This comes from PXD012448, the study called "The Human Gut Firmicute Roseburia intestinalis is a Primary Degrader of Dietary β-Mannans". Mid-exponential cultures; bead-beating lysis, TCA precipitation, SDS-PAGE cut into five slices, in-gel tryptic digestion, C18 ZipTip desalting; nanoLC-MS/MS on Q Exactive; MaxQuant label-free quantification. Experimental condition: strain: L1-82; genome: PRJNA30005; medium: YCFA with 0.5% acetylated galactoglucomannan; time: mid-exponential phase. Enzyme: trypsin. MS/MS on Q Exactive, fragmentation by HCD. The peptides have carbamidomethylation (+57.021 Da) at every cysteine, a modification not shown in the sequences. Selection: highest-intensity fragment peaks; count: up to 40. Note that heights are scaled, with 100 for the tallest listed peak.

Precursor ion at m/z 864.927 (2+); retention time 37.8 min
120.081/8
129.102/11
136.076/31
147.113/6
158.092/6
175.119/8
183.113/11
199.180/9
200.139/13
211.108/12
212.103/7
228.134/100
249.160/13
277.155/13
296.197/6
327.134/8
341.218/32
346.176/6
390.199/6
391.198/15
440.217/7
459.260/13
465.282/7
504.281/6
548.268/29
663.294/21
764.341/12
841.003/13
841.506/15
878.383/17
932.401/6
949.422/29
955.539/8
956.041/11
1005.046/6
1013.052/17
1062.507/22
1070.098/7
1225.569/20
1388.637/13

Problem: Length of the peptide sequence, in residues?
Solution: Residue count: 15.

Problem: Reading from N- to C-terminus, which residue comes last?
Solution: It is lysine (K).

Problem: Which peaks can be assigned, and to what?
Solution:
  147.113 y1
  390.199 y3
  548.268 y5
  663.294 y6
  764.341 y7
  878.383 y8
  949.422 y9
  1062.507 y10
  1225.569 y11
  1388.637 y12
  228.134 b2
  341.218 b3
  504.281 b4
  129.102 y1-H2O
  932.401 y9-NH3
  211.108 b2-NH3
  200.139 a2
  249.160 int. LY-CO
  277.155 int. LY
  327.134 int. YY
  391.198 int. NLY
  440.217 int. LYY
  136.076 Imm-Y

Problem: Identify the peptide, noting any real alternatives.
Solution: LNLYYLANTN[Deamidated]GTNEK
How sure: 0.99